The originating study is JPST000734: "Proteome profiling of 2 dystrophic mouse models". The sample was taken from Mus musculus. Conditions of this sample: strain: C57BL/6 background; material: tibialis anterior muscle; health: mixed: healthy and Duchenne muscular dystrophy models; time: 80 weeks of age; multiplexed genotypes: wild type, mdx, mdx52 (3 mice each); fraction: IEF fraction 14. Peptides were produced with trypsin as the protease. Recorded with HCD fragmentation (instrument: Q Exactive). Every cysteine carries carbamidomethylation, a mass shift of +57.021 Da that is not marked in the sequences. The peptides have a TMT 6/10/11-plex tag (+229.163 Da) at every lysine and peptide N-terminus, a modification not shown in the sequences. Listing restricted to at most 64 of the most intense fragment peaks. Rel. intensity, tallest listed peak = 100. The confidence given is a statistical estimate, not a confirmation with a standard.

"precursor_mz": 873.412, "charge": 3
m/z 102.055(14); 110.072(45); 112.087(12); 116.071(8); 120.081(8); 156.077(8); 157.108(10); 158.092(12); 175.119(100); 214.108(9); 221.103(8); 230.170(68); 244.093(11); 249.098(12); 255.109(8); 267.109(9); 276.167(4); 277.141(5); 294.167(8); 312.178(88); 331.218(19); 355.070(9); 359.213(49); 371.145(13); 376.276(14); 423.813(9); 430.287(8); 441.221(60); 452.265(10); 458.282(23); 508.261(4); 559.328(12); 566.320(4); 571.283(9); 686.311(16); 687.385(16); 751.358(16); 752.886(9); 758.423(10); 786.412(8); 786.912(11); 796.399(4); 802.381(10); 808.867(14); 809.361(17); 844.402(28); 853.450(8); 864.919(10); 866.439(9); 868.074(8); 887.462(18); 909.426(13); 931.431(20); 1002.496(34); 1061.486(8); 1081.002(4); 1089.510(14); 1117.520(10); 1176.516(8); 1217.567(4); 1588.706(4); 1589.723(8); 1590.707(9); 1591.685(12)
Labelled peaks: 175.119 [y1 +R]; 312.178 [y2 +H]; 441.221 [y3 +E]; 802.381 [y6 +FVD]; 931.431 [y7 +E]; 751.358 [y12++]; 808.867 [y13++ +D]; 359.213 [b1 +E]; 458.282 [b2 +V]; 559.328 [b3 +T]; 687.385 [b4 +Q]; 758.423 [b5 +A]; 887.462 [b6 +E]; 1002.496 [b7 +D]; 1117.520 [b8 +D]; 844.402 [b13++]; 1089.510 [b17++]; 157.108 [y1-H2O]; 158.092 [y1-NH3]; 294.167 [y2-H2O]; 1081.002 [b17-NH3++]; 331.218 [a1]; 430.287 [a2]; 249.098 [int. EH-H2O]; 267.109 [int. EH]; 102.055 [imm E]; 110.072 [imm H]; 112.087 [imm R-NH3]; 120.081 [imm F]; 230.170 [whole tag]
Candidate peptides:
  EVTQAEDDRELGDEFVDEHR	99%
Modifications: only the fixed ones | Explained intensity: 71% | Bonds covered: 13 of 19 | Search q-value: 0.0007 | Neutral mass: 2617.214 Da